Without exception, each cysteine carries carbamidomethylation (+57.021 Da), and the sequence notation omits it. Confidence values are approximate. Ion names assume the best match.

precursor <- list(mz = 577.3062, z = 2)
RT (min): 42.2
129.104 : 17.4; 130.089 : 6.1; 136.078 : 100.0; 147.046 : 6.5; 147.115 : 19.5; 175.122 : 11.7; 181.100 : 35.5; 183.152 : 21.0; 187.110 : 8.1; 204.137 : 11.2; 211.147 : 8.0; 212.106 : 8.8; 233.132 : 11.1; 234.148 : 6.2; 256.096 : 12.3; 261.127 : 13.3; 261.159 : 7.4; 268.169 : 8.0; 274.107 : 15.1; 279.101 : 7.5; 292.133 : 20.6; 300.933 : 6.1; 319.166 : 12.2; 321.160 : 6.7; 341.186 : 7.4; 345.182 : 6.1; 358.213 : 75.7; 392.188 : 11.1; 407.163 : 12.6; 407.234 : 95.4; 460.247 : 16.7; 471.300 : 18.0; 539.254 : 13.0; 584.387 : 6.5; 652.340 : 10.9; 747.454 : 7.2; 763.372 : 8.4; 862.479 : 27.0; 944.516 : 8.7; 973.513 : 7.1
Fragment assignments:
147.115 y_1
261.159 y_2
358.213 y_3
471.300 y_4
584.387 y_5
747.454 y_6
862.479 y_7
292.133 b_2
407.163 b_3
129.104 y_1-H2O
130.089 y_1-NH3
341.186 y_3-NH3
973.513 y_8-NH3
183.152 internal LP-CO
211.147 internal LP
212.106 internal PN
279.101 internal DY
392.188 internal DYI
136.078 imm(Y)
First choice: YQDYILPNK - 99%
Modified residues: none | Monoisotopic mass: 1152.5815 Da | Mass error: +14.1 ppm | Cleavages seen: 7 of 8 | Measured neutral mass: 1152.598 Da

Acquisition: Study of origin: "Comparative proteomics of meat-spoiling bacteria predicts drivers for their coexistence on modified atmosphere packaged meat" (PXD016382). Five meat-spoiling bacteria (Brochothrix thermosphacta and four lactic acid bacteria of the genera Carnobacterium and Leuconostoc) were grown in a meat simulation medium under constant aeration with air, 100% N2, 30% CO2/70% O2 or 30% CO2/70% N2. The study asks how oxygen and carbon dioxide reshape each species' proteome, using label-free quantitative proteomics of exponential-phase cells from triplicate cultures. The sample: material: bacterial cells; medium: meat simulation medium; time: exponential growth phase. Protein cleavage by trypsin. Fragmentation by HCD; spectra measured on Q Exactive HF-X.